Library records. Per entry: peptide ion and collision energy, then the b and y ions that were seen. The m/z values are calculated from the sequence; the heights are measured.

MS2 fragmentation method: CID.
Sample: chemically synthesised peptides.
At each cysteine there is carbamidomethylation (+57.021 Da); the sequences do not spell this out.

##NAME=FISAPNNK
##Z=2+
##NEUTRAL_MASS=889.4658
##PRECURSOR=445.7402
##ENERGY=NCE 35
|Product m/z|height|label|
|---:|---:|---:|
|261.160|310|b2|
|348.192|30|b3|
|419.229|20|b4|
|472.251|100|y4|
|543.289|40|y5|
|630.325|999|b6|
$$$$

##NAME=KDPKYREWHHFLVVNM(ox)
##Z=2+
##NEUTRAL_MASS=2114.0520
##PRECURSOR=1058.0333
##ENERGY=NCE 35
|Product m/z|height|label|
|---:|---:|---:|
|591.317|10|y5|
|738.385|20|y6|
|762.878|10|b11++|
|788.441|10|b6|
|819.420|40|b12++|
|868.955|140|b13++|
|875.444|50|y7|
|917.484|10|b7|
|918.489|170|b14++|
|936.472|999|y14++|
|975.510|100|b15++|
|993.986|20|y15++|
|1012.503|20|y8|
|1103.563|20|b8|
|1240.622|40|b9|
|1377.681|30|b10|
|1524.750|20|b11|
|1637.833|10|b12|
$$$$

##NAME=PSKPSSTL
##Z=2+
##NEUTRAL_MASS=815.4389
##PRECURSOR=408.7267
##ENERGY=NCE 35
|Product m/z|height|label|
|---:|---:|---:|
|132.102|137|y1|
|185.092|187|b2|
|233.150|237|y2|
|249.140|25|b5++|
|292.656|12|b6++|
|313.187|237|b3|
|316.684|362|y6++|
|320.182|75|y3|
|343.179|325|b7++|
|360.200|25|y7++|
|497.272|87|b5|
|504.266|475|y5|
|584.304|150|b6|
|632.361|524|y6|
|685.352|312|b7|
|719.393|999|y7|
$$$$

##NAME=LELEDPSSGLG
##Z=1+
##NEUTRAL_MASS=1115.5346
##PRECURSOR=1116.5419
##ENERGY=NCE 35
|Product m/z|height|label|
|---:|---:|---:|
|517.262|300|y6|
|600.288|20|b5|
|632.289|100|y7|
|761.331|30|y8|
|784.372|60|b7|
|871.404|190|b8|
|874.415|120|y9|
|928.426|170|b9|
|1003.458|20|y10|
|1041.510|999|b10|
$$$$

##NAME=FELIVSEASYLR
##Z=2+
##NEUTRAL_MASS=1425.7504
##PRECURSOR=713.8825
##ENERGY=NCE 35
|Product m/z|height|label|
|---:|---:|---:|
|277.118|240|b2|
|288.203|80|y2|
|390.202|390|b3|
|451.266|310|y3|
|503.286|350|b4|
|538.298|350|y4|
|575.827|70|y10++|
|602.355|430|b5|
|609.336|290|y5|
|640.348|10|y11++|
|689.387|130|b6|
|738.378|230|y6|
|818.429|130|b7|
|825.410|979|y7|
|889.467|140|b8|
|924.479|999|y8|
|976.499|140|b9|
|1037.563|270|y9|
|1139.562|50|b10|
|1150.647|240|y10|
|1252.646|70|b11|
$$$$

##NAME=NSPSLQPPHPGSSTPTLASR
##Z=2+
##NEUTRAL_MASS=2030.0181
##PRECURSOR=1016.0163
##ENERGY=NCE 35
|Product m/z|height|label|
|---:|---:|---:|
|333.188|20|y3|
|446.272|10|y4|
|499.251|20|b5|
|537.283|30|y11++|
|605.812|60|y12++|
|627.310|60|b6|
|644.373|70|y6|
|654.339|20|y13++|
|694.334|40|b14++|
|702.865|799|y14++|
|745.420|20|y7|
|766.894|30|y15++|
|823.436|20|y16++|
|832.452|30|y8|
|866.952|10|y17++|
|915.479|480|y18++|
|919.484|40|y9|
|958.474|290|b9|
|976.506|90|y10|
|1055.527|30|b10|
|1073.559|679|y11|
|1112.548|10|b11|
|1199.580|10|b12|
|1210.617|40|y12|
|1307.670|110|y13|
|1387.660|80|b14|
|1404.723|999|y14|
|1532.782|30|y15|
|1698.845|20|b17|
$$$$